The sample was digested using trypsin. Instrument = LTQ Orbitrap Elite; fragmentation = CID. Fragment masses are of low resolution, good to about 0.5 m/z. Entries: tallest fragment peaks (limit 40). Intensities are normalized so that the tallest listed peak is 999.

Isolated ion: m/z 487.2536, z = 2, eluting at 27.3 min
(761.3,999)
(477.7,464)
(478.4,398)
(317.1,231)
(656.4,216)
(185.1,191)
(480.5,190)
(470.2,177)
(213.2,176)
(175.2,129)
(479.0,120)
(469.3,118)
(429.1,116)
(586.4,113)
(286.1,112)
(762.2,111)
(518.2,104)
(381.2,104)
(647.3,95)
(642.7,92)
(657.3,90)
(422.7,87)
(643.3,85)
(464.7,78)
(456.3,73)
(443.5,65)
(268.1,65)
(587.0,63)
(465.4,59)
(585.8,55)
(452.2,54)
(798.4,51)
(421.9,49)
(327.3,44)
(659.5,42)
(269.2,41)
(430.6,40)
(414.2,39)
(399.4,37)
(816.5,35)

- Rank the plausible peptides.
  LVNEDEVR
P(correct): 99%
Runners-up: nothing close

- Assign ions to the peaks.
  y1 175.2
a2 185.1
b2 213.2
b3 327.3
y6(2+) 381.2
y7(2+) 430.6
b4 456.3
prec-H2O(2+) 478.4
y4 518.2
y5 647.3
y6 761.3
y6+i 762.2

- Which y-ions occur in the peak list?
  y1, y4, y5, y6 and y7.

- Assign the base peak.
  Identity of m/z 761.3: y6 - the last 6 residues (NEDEVR), charge 1+.

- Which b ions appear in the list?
  b2, b3 and b4.